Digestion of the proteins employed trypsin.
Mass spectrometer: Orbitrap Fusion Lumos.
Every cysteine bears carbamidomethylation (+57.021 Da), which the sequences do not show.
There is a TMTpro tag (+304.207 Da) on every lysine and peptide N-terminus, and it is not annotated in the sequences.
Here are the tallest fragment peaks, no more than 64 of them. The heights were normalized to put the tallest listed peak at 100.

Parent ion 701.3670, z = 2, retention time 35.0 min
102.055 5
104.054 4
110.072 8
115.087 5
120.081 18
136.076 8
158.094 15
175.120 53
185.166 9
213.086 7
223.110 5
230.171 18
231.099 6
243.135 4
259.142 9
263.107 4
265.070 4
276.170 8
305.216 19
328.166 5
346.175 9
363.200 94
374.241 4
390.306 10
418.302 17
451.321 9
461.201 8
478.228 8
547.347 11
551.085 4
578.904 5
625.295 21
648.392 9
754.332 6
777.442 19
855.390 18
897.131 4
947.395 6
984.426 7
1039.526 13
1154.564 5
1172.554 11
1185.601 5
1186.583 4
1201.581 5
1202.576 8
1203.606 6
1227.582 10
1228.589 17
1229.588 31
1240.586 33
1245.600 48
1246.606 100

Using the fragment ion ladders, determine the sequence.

The precursor appears at m/z 701.3670 with charge 2+; its neutral mass is 1400.719 Da.

Stepping through the y ions from the C-terminus, beginning from water plus a proton (19.018):
y1 175.120: +156.102 = R
y2 276.170: +101.050 = T
y3 363.200: +87.030 = S
y4 478.228: +115.028 = D
y5 625.295: +147.067 = F
y6 754.332: +129.037 = E
y7 855.390: +101.058 = T
y8 984.426: +129.036 = E
Between the last y ion and the whole peptide (MH+): 417.30 = L/I with the terminal +304.21

Reading the b ions from the N-terminus, with a proton (1.007) as the start:
b1 418.302: +417.295 = L/I with the terminal +304.21
b2 547.347: +129.045 = E
b3 648.392: +101.045 = T
b4 777.442: +129.050 = E
b6 1039.526: +262.084 = perhaps D + F, or M + M (order unknown)
The gap from the last b ion to the whole peptide (MH+, less water) is 344.19, which corresponds to a gap of unknown composition

matched_peptide = LETEFDSTR; calculated_mass = 1400.711 Da. The mass differences alone cannot distinguish L from I.

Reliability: 99%
Peak annotations:
- 363.20: y3
- 175.12: y1
- 625.30: y5
- 305.22: tag ion
- 777.44: b4
- 120.08: immonium F
- 855.39: y7
- 418.30: b1
- 158.09: y1-NH3
- 1039.53: b6
- 547.35: b2
- 390.31: a1
- 648.39: b3
- 259.14: y2-NH3
- 346.18: y3-NH3
- 276.17: y2
- 461.20: y4-NH3
- 478.23: y4
- 984.43: y8
- 231.10: y4-NH3(2+)
- 754.33: y6
- 102.06: immonium E